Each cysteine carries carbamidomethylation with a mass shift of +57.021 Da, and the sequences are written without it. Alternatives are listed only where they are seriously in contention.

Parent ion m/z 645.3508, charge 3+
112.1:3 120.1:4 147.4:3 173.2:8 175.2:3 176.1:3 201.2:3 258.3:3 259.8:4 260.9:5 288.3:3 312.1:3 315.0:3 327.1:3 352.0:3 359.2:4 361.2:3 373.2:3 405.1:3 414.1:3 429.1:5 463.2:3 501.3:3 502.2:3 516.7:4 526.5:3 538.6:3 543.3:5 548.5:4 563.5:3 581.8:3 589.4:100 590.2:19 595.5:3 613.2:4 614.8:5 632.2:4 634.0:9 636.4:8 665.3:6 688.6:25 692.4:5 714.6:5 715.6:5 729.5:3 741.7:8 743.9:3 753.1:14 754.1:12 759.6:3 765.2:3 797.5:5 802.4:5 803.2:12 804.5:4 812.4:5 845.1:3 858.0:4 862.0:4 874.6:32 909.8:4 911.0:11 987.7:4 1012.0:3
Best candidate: RVYGLVGDSLN[Deamidated]GITEAIR
Reliability: leaning, 80%
Observed mass: 1933.031 Da
Assigned peaks:
- y1, 175.2
- y2, 288.3
- y5 or b5, 589.4
- y11++, 595.5
- b6, 688.6
- y7, 759.6
- y8, 874.6
- y9, 987.7

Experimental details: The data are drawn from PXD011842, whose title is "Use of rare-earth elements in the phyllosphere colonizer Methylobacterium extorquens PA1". Sample source (organism): Methylorubrum extorquens PA1. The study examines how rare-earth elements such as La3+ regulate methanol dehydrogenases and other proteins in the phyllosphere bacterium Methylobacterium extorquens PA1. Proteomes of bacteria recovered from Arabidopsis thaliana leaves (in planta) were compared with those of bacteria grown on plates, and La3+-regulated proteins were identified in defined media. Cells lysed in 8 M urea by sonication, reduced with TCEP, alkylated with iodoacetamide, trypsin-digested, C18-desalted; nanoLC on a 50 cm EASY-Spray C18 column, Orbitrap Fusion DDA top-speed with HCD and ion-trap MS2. The sample: strain: PA1; material: bacterial cells. Enzyme: trypsin. Note that the data were acquired on Orbitrap Fusion with HCD fragmentation. Fragment masses are of low resolution, good to about 0.5 m/z.